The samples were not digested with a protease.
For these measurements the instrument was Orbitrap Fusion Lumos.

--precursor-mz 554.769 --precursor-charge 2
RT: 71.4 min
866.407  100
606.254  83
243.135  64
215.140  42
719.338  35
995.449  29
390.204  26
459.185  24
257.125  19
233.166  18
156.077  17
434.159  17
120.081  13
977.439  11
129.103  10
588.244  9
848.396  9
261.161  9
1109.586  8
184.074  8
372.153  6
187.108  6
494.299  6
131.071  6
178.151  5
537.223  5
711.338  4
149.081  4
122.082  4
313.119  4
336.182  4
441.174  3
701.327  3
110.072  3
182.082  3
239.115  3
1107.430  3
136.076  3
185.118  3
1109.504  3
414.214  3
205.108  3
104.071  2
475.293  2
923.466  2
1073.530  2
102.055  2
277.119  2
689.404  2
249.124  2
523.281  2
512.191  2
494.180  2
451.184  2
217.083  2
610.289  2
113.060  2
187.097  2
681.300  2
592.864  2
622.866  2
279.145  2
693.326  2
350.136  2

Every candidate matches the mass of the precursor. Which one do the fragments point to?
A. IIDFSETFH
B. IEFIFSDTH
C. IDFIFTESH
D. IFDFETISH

Answer: B, IEFIFSDTH. Series b and y, matched ions: 2 for A, 10 for B, 3 for C and 3 for D.

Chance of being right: 99%
Annotated peaks: imm E = 102.06, imm H = 110.07, imm F = 120.08, y1 = 156.08, a2 = 215.14, int(DT) = 217.08, int(FI-CO) = 233.17, y2-H2O = 239.12, b2 = 243.14, int(EF-CO) = 249.12, y2 = 257.13, int(FI) = 261.16, int(EF) = 277.12, int(FSD) = 350.14, y3 = 372.15, b3 = 390.20, y4-H2O = 441.17, int(FSDT) = 451.18, y4 = 459.19, y5-H2O = 588.24, y5 = 606.25, y6-H2O = 701.33, y6 = 719.34, y7-H2O = 848.40, y7 = 866.41, y8-H2O = 977.44, y8 = 995.45